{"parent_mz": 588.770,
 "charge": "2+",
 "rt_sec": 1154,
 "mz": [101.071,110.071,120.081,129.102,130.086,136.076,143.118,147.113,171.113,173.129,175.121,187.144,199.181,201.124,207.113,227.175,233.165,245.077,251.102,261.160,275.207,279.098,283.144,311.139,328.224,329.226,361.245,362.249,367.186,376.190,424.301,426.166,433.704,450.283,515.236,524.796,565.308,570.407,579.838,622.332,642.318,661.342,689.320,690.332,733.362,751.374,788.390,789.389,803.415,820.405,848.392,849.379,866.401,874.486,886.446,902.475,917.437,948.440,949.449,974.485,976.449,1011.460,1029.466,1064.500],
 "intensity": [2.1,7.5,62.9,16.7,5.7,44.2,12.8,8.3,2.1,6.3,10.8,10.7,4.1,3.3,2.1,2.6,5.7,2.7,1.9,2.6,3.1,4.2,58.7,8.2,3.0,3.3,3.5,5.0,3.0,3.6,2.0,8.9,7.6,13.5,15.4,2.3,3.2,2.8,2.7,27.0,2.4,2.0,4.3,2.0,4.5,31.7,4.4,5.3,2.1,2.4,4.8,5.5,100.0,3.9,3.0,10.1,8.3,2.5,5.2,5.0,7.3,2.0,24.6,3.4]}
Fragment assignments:
y1 175.121
y3 450.283
y4 565.308
y5 622.332
y6 751.374
y6 2+ 376.190
y7 866.401
y7 2+ 433.704
y8 1029.466
y8 2+ 515.236
b2 311.139
b3 426.166
y6-H2O 733.362
y6-H2O 2+ 367.186
y7-H2O 848.392
y7-NH3 849.379
y8-H2O 1011.460
a2 283.144
int. DE 245.077
int. YD-CO 251.102
int. YD 279.098
Imm-F 120.081
Imm-Y 136.076
Match: FYDEGDFKR (99%)
Mods: none; Chemical formula: C54H73N13O17; Monoisotopic mass: 1175.5247 Da; Backbone bonds with an ion: 7 of 8; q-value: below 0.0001; From protein: Outer membrane assembly lipoprotein YfiO (Celly_3293, F0RF93); Location: 39-47; Taxon: Cellulophaga lytica; Observed mass: 1175.525 Da; Order not shown by the fragments: F7-K8

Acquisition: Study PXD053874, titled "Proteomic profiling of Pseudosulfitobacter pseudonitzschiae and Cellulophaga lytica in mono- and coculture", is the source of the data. The study's record names Cellulophaga lytica and Pseudosulfitobacter pseudonitzschiae. Sample conditions: material: cells from agar colonies; medium: RMAR agar (1.2% agar). Protease for the digest: trypsin. How were the spectra acquired? On Orbitrap Exploris 480, using HCD.